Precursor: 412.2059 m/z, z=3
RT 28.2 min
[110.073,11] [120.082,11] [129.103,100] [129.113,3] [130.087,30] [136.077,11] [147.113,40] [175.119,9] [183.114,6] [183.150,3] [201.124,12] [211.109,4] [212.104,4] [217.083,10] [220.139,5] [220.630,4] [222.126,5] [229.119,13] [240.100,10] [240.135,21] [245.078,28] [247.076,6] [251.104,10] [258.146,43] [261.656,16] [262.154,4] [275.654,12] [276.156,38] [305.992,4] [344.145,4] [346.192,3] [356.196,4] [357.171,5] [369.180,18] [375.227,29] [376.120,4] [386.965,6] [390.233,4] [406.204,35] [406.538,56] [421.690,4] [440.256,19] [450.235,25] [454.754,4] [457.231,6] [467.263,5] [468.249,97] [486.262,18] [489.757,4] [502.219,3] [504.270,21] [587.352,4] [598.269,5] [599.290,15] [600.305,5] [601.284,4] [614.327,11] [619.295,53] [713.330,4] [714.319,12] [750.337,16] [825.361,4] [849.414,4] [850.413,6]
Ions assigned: y1 at 147.113, y2 at 276.156, y3 at 375.227, y4 at 504.270, y5 at 619.295, y6 at 750.337, y7 at 849.414, y1-H2O at 129.103, y1-NH3 at 130.087, y2-H2O at 258.146, y4-H2O at 486.262, y5-H2O at 601.284, b2-H2O at 240.100, b3-NH3 at 369.180, b4-H2O at 467.263, b4-NH3 at 468.249, b5-NH3 at 599.290, b6-H2O at 713.330, b6-NH3 at 714.319, b6-H2O 2+ at 357.171, b7-H2O 2+ at 421.690, precursor-H2O 3+ at 406.204, EV-CO internal at 201.124, EV-H2O internal at 211.109, DE-CO internal at 217.083, EV internal at 229.119, DE internal at 245.078, MD internal at 247.076, DEV internal at 344.145, MDE internal at 376.120
Plausible peptides:
- (+42.01)-SQKVMDEVEK [high, 99%]
PTMs: acetylation on the N-terminus
Theoretical neutral mass: 1233.5911 Da
Explained intensity: 69%
Protein's organism: Homo sapiens
Measured neutral mass: 1233.596 Da

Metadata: The material is from Homo sapiens. Method used for fragmentation: HCD.